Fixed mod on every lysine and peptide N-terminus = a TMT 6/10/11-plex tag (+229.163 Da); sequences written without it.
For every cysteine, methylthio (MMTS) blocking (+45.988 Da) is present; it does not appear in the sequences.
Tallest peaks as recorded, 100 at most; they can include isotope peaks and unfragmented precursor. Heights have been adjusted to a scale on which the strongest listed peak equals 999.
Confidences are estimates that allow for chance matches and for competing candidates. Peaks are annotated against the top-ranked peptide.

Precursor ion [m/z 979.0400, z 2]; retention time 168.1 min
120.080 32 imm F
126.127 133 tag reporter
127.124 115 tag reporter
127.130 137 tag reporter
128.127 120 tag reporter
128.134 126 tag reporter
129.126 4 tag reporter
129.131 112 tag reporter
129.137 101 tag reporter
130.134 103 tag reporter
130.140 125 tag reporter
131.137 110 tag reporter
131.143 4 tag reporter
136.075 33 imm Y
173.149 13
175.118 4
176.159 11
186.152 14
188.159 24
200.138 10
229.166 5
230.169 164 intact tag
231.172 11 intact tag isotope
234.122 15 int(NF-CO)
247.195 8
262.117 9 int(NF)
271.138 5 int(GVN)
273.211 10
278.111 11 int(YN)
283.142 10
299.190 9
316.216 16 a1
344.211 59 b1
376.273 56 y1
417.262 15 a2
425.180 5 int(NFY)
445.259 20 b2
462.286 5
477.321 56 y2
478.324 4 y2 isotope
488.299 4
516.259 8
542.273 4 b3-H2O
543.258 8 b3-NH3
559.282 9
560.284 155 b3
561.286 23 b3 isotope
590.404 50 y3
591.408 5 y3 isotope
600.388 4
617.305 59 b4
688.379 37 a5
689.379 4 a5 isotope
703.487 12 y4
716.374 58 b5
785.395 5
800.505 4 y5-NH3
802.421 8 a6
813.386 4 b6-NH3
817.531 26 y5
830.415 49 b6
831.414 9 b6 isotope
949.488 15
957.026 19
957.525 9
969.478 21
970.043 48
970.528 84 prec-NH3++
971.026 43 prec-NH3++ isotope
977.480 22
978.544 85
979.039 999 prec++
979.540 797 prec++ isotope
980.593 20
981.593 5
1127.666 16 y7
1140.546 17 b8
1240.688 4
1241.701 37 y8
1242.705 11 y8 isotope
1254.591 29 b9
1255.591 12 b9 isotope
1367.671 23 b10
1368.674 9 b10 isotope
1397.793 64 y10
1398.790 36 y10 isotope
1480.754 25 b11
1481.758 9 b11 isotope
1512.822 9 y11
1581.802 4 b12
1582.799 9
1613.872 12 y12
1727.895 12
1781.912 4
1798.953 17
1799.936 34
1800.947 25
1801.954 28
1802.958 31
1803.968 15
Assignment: NTDGVNFYNILTK, 0.99
Calculated mass: 1956.0722 Da
Error: -3.5 ppm
Cleavages seen: 11 of 12
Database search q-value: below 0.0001
Measured neutral mass: 1956.065 Da
Order not shown by the fragments: F7-Y8

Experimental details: Species in the dataset: Mus musculus and Rattus norvegicus. The protease used was trypsin. Instrument used: Q Exactive HF.